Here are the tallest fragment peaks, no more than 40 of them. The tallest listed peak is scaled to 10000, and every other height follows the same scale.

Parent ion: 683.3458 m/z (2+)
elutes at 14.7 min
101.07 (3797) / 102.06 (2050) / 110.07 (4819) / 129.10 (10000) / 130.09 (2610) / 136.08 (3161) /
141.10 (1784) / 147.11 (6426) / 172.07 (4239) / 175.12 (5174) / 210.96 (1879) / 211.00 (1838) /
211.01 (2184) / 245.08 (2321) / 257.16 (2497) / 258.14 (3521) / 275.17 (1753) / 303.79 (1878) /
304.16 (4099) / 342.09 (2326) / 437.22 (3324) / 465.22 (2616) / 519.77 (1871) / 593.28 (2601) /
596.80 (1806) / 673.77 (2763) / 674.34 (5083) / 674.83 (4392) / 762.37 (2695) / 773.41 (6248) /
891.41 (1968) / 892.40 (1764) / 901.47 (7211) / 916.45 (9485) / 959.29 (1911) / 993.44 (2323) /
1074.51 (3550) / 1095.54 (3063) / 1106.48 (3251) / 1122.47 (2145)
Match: GNVGHQVAAVEER
Estimated probability: 0.99
Chemical formula: C56H92N20O20 | Calculated monoisotopic mass: 1364.6797 Da | Backbone bonds with an ion: 8 of 12 | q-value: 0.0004 | Neutral mass: 1364.677 Da | Order not fixed by the main ion series: G1-N2, A8-E11
Explained peaks: y8 901.47; y7 773.41; y1 175.12; y6 674.34; imm. H 110.07; parent-17(2+) 674.83; b2 172.07; y2 304.16; imm. Q 101.07; a5 437.22; y10 1095.54; b5 465.22; b6 593.28; imm. E 102.06; y9(2+) 519.77

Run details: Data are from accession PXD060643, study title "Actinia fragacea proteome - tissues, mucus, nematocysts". Material from Actinia fragacea was analysed. Sample details: extract: SDT buffer protein extract, trypsin digest. Protease: trypsin. The instrument in this experiment was Q Exactive HF; ions were fragmented by HCD.